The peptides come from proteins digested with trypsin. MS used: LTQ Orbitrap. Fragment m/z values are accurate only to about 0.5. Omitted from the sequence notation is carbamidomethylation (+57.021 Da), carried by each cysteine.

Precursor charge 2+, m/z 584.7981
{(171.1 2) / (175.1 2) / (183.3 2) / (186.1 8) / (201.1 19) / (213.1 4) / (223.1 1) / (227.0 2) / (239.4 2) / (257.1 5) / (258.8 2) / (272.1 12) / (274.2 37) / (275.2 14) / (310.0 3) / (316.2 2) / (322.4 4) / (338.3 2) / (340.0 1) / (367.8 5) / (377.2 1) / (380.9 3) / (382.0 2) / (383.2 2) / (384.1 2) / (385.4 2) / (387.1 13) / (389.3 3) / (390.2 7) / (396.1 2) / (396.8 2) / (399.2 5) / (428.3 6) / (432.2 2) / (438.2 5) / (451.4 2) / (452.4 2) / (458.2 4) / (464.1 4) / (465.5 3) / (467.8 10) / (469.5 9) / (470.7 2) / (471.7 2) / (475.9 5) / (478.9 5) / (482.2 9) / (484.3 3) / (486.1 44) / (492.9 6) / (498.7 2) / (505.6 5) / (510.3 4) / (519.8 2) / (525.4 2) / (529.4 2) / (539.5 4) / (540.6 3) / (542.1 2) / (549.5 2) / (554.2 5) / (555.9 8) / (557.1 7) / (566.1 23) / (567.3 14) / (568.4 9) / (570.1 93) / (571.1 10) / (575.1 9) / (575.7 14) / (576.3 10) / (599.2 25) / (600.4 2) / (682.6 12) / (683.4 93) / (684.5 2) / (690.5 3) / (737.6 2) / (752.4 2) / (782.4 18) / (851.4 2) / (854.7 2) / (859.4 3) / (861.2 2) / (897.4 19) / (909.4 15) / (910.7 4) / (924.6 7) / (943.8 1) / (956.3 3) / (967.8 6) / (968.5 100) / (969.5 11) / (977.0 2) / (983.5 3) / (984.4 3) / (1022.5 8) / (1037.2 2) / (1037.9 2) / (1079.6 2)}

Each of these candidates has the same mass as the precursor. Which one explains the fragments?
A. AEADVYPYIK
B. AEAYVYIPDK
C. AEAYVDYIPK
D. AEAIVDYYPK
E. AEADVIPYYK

E, sequence AEADVIPYYK.

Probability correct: 99%
Labelled peaks: 201.1 [b2]; 272.1 [b3]; 387.1 [b4]; 458.2 [a5]; 486.1 [b5]; 570.1 [y4]; 571.1 [y4 13C]; 575.7 [parent-H2O++]; 599.2 [b6]; 683.4 [y5]; 684.5 [y5 13C]; 782.4 [y6]; 859.4 [b8]; 897.4 [y7]; 968.5 [y8]; 969.5 [y8 13C]; 1022.5 [b9]